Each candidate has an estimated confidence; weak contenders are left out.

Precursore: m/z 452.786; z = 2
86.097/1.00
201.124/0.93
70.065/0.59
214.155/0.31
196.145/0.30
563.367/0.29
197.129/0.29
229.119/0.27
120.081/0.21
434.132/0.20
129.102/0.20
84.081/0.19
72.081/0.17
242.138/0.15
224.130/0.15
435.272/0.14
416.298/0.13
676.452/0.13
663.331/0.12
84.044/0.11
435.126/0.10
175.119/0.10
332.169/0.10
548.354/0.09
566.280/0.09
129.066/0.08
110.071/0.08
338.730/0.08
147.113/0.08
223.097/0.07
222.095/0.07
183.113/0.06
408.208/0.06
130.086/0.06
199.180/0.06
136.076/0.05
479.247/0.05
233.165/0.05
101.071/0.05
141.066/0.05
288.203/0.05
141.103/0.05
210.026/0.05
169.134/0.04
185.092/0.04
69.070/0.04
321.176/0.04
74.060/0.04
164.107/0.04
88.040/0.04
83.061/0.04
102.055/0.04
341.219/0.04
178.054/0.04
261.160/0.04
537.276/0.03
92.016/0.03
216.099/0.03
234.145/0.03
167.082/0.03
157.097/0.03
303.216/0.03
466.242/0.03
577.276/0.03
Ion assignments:
y1 147.11
y2 303.22
y3 416.30
y4 563.37
y5 676.45
y5++ 338.73
b2 229.12
y1-H2O 129.10
y1-NH3 130.09
a1 88.04
a2 201.12
Imm-K-NH3 84.08
Imm-L/I 86.10
Imm-F 120.08
Putative peptide: DLLFLRK
Reliability: 99%
Modifications: none
Chemical formula: C43H73N11O10
Calculated monoisotopic mass: 903.5542 Da
Matched intensity: 44%
Bonds covered: 5 of 6
Order not fixed by the main ion series: D1-L2

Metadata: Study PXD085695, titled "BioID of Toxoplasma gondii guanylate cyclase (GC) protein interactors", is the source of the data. Sample species: Toxoplasma gondii RH. Sample conditions: strain: RH; material: tachyzoites (purified from human foreskin fibroblasts); treatment: biotin 160 µM; time: 18 h; medium: D10 medium on human foreskin fibroblasts; extract: streptavidin pull-down of biotinylated proteins, on-bead trypsin digest. The peptides result from digestion with trypsin. The mass spectrometer was Q Exactive.